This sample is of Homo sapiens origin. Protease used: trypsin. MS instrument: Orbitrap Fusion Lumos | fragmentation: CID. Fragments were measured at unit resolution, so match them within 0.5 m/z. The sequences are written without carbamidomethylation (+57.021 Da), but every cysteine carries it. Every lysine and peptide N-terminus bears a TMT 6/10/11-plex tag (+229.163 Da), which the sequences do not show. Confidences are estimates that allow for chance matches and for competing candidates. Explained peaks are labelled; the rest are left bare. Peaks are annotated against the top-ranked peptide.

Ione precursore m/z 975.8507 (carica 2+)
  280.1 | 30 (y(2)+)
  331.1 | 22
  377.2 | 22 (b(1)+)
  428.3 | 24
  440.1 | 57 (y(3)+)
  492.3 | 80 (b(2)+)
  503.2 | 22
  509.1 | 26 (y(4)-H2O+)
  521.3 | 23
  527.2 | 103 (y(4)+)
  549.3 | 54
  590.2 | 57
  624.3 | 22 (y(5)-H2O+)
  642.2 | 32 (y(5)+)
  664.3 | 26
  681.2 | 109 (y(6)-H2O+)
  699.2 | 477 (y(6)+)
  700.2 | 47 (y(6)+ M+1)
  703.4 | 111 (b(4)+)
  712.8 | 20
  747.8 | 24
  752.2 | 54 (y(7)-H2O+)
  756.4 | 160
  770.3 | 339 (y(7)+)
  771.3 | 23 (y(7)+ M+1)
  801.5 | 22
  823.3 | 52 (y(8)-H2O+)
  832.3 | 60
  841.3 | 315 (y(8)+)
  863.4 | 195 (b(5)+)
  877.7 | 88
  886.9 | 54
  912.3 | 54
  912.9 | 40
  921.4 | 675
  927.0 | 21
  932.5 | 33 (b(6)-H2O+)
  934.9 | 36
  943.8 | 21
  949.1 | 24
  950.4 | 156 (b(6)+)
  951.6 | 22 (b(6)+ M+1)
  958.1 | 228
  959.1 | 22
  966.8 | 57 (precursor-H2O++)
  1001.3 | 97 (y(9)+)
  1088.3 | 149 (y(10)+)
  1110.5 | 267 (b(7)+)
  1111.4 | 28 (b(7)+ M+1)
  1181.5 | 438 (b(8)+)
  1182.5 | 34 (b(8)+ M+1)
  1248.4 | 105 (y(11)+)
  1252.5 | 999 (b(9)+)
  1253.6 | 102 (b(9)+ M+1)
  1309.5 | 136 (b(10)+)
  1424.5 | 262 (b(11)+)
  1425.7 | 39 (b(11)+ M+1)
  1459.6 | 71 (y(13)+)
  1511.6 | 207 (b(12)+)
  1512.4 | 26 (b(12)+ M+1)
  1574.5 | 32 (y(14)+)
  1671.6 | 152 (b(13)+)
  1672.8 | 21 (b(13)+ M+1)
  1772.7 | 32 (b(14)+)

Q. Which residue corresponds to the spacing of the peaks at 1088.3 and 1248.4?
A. Subtraction gives 160.1, which matches the residue mass of cysteine (C) with carbamidomethylation (160.0).

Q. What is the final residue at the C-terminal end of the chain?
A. Cysteine [C].

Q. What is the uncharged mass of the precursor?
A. In daltons, 1949.687, from (m/z − 1.00728) × 2.

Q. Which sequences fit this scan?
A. M(+15.99)DPNCSCAAGDSCTC (confidence 0.99)